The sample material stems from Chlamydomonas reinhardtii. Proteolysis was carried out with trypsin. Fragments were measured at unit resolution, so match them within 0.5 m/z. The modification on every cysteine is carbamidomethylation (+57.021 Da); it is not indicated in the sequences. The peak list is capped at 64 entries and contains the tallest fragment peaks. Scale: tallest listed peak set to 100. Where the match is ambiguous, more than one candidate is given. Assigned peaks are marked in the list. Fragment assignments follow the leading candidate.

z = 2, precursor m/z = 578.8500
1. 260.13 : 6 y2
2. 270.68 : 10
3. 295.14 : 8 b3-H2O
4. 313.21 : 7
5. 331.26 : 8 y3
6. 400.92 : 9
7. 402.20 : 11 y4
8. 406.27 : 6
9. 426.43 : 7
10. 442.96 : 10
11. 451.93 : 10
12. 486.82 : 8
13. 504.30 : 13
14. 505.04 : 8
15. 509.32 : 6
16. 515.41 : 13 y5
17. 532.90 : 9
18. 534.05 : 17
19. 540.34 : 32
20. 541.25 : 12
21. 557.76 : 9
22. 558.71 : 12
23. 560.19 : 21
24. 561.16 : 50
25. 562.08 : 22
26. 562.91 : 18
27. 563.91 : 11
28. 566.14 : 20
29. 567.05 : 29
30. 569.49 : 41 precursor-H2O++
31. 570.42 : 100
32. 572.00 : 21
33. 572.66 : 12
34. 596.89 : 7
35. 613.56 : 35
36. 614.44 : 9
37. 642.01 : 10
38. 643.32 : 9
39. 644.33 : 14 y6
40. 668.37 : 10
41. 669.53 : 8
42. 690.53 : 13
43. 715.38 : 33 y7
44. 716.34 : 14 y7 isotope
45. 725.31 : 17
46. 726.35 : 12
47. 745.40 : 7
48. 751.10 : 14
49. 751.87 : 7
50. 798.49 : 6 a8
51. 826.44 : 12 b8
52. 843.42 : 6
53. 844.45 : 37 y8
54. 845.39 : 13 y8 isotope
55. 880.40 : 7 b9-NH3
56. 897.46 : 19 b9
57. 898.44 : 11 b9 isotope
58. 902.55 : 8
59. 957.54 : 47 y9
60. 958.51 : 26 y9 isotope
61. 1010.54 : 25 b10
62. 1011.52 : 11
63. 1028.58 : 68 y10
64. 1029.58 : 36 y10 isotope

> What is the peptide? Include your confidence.
KAIEAELAALK
Match confidence: 99%

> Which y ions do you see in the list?
y2, y3, y4, y5, y6, y7, y8, y9 and y10.